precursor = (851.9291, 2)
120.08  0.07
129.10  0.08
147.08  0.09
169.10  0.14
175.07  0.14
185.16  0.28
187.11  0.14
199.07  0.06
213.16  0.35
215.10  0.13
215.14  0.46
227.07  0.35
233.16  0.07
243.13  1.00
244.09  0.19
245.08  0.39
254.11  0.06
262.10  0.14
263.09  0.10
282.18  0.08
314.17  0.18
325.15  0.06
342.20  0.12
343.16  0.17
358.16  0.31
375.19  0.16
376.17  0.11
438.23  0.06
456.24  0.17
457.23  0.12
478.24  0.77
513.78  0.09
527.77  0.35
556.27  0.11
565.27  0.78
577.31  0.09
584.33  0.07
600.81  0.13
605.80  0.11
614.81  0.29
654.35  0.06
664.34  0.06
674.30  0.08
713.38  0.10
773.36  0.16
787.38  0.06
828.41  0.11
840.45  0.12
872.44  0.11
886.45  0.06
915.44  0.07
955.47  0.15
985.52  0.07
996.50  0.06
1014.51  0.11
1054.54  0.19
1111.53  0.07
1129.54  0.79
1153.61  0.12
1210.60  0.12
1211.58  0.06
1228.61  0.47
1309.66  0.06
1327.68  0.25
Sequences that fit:
1) SSPALKEDSVDVVLED, confident
Mods: none
Formula: C72H119N17O30
Monoisotopic mass: 1701.8309 Da
Precursor error: +7.5 ppm
Matched intensity: 69%
Bond coverage: 11 of 15
Protein: DNA (cytosine-5)-methyltransferase 3-like (Dnmt3l, Q9CWR8)
Protein's organism: Mus musculus
Measured neutral mass: 1701.844 Da
Fragment assignments: a2 at 147.08; int. PA at 169.10; b2 at 175.07; int. VL-CO at 185.16; int. SV at 187.11; int. VL at 213.16; int. VD at 215.10; int. LE-CO at 215.14; int. LE at 243.13; y2-H2O at 245.08; b3-H2O at 254.11; y2 at 263.09; int. PAL at 282.18; int. VDV at 314.17; b4-H2O at 325.15; int. VLE at 342.20; b4 at 343.16; y3-H2O at 358.16; y3 at 376.17; b5-H2O at 438.23; b5 at 456.24; y4-H2O at 457.23; b11-H2O 2+ at 556.27; b11 2+ at 565.27; b12-H2O 2+ at 605.80; b12 2+ at 614.81; int. PALKED at 654.35; b13 2+ at 664.34; b7 at 713.38; b8 at 828.41; b9 at 915.44; b10-H2O at 996.50; b10 at 1014.51; b11-H2O at 1111.53; b11 at 1129.54; b12-H2O at 1210.60; b12-NH3 at 1211.58; b12 at 1228.61; b13-H2O at 1309.66; b13 at 1327.68

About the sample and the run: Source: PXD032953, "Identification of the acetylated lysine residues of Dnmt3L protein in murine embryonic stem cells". The origin of the sample is Mus musculus. Experimental condition: strain: embryonic stem cells; material: FLAG immunoprecipitate, gel band near 50 kDa; extract: anti-FLAG immunoprecipitation, in-gel trypsin/LysC digest. The peptides come from proteins digested with trypsin. Acquisition was done on Q Exactive.